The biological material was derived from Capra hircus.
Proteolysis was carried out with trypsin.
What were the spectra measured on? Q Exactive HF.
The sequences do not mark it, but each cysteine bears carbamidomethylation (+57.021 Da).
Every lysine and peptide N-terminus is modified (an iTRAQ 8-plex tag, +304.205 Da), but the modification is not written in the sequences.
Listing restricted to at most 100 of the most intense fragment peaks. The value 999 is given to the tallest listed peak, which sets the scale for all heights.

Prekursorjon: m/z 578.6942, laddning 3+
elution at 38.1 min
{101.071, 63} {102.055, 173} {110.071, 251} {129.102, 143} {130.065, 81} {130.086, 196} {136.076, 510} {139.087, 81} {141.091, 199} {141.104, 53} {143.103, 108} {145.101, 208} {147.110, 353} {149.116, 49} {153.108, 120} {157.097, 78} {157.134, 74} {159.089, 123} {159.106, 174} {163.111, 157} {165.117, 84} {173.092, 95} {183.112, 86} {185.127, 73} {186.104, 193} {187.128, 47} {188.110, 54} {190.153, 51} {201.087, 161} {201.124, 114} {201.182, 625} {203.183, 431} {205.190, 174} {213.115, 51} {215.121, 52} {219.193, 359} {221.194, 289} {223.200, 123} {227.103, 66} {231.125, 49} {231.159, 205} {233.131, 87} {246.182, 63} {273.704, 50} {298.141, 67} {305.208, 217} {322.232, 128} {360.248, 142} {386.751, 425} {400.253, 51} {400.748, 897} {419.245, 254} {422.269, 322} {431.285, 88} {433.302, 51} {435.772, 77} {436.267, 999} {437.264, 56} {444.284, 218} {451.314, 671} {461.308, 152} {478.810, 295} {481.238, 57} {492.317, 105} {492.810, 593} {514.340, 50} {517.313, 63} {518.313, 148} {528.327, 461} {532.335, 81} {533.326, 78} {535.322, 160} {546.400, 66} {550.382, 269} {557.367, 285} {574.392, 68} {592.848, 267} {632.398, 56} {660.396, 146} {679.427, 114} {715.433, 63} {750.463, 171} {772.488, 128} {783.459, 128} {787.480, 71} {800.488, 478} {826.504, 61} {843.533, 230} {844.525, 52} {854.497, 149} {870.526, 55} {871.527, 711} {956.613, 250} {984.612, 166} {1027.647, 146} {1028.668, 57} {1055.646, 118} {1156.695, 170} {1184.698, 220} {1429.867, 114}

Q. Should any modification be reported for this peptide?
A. None to report.

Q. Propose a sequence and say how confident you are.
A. RLPEAIAEVK (prob. 99%)

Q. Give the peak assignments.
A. 102.055 [imm. E] | 231.159 [b1 2+] | 298.141 [int. PEA] | 400.748 [b4 2+] | 436.267 [b5 2+] | 451.314 [y1] | 461.308 [b1] | 492.810 [b6 2+] | 528.327 [b7 2+] | 546.400 [a2] | 550.382 [y2] | 557.367 [b2-NH3] | 574.392 [b2] | 592.848 [b8 2+] | 679.427 [y3] | 750.463 [y4] | 783.459 [b4-NH3] | 800.488 [b4] | 843.533 [a5] | 854.497 [b5-NH3] | 871.527 [b5] | 956.613 [a6] | 984.612 [b6] | 1027.647 [a7] | 1055.646 [b7] | 1156.695 [a8] | 1184.698 [b8]

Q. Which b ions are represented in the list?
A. b1, b2, b4, b5, b6, b7 and b8.

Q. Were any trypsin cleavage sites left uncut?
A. Yes; the enzyme missed 1, after R1.

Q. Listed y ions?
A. y1, y2, y3 and y4.

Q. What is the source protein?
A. Glyoxylate reductase/hydroxypyruvate reductase (A0A8C2PI99), residues 125 to 134 (not unique: other genes encoding it, 3).